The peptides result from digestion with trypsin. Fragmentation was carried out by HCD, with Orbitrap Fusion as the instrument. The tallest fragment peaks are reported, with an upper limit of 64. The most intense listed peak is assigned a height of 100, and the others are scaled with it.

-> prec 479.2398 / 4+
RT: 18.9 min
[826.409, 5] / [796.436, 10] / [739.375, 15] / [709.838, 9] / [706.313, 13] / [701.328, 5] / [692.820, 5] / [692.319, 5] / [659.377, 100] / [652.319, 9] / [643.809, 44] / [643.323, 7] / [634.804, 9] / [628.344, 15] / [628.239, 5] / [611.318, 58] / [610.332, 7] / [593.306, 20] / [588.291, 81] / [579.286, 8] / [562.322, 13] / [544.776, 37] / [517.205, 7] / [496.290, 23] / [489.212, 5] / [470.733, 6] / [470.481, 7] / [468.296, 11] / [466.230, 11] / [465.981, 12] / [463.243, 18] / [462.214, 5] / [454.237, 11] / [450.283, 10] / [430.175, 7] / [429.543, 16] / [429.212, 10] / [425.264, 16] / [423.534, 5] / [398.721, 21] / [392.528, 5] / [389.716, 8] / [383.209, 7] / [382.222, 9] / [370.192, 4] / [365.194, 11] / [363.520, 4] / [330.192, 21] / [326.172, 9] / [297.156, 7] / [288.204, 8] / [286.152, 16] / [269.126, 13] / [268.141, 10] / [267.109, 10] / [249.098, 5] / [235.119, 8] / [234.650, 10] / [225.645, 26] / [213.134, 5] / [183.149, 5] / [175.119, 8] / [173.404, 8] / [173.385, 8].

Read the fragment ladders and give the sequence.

With m/z 479.2398 and charge 4+, the precursor has a neutral mass of 1912.930 Da.

y-ion ladder, read starting at the C-terminus, from H2O plus a proton (19.018):
y1 175.119: +156.101 = R
y2 288.204: +113.085 = L/I
y3 425.264: +137.060 = H
y4 562.322: +137.058 = H
y5 659.377: +97.055 = P
y6 796.436: +137.059 = H
Going from the last y ion to the whole peptide (MH+): 1117.50 = a gap, left open

Here is the b series, read from the N-terminus and starting from a proton (1.007):
b2 286.152: +285.145 = perhaps E + R, or V + W (order unknown)
b3 383.209: +97.057 = P
b4 496.290: +113.081 = L/I
b5 611.318: +115.028 = D
b6 739.375: +128.057 = Q
b7 826.409: +87.034 = S

b 826.409 plus y 796.436 differs from the neutral mass plus two protons by 292.10 = perhaps E + Y (order unknown)

From these steps alone: {285.145}PLDQS{292.10}HPHHLR. Mass does not tell L from I, so L stands for either.

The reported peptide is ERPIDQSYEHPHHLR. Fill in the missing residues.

285.145: ER, 285.144 by calculation
292.10: YE, 292.106 by calculation
Total: 1912.929 Da calculated, 1912.930 Da from the precursor.

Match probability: 0.99
Marked peaks:
175.119  y1
288.204  y2
425.264  y3
213.134  y3^2+
562.322  y4
659.377  y5
330.192  y5^2+
796.436  y6
398.721  y6^2+
463.243  y7^2+
544.776  y8^2+
363.520  y8^3+
588.291  y9^2+
392.528  y9^3+
652.319  y10^2+
709.838  y11^2+
286.152  b2
383.209  b3
496.290  b4
611.318  b5
739.375  b6
370.192  b6^2+
826.409  b7
454.237  y7-H2O^2+
579.286  y9-H2O^2+
643.323  y10-H2O^2+
643.809  y10-NH3^2+
701.328  y11-NH3^2+
268.141  b2-H2O
269.126  b2-NH3
365.194  b3-H2O
593.306  b5-H2O
297.156  b5-H2O^2+
468.296  a4
235.119  int(HP)
249.098  int(EH-H2O)
267.109  int(EH)
326.172  int(PID)
430.175  int(YEH)
517.205  int(SYEH)